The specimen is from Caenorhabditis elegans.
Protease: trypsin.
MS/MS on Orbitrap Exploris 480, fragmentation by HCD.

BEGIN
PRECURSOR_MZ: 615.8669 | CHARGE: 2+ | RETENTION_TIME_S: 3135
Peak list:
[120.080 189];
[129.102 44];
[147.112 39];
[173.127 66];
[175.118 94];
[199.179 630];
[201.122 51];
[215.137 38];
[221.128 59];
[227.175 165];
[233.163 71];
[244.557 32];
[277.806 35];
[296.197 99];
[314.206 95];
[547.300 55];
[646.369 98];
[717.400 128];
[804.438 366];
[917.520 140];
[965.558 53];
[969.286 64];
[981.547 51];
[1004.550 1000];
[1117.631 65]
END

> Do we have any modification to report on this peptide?
No, there is none to report.

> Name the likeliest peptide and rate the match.
IISLSAVQLMR [99%]

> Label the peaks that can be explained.
173.127: internal-IS-CO, 175.118: y1, 199.179: a2, 201.122: internal-IS, 227.175: b2, 296.197: b3-H2O, 314.206: b3, 547.300: y4, 646.369: y5, 717.400: y6, 804.438: y7, 917.520: y8, 1004.550: y9, 1117.631: y10

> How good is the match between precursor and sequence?
The error is +2.2 ppm, given a calculated m/z of 615.8656.

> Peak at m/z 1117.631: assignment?
m/z 1117.631 represents y10, namely the last 10 residues (ISLSAVQLMR), charge 1+.

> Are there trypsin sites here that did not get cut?
The peptide contains none.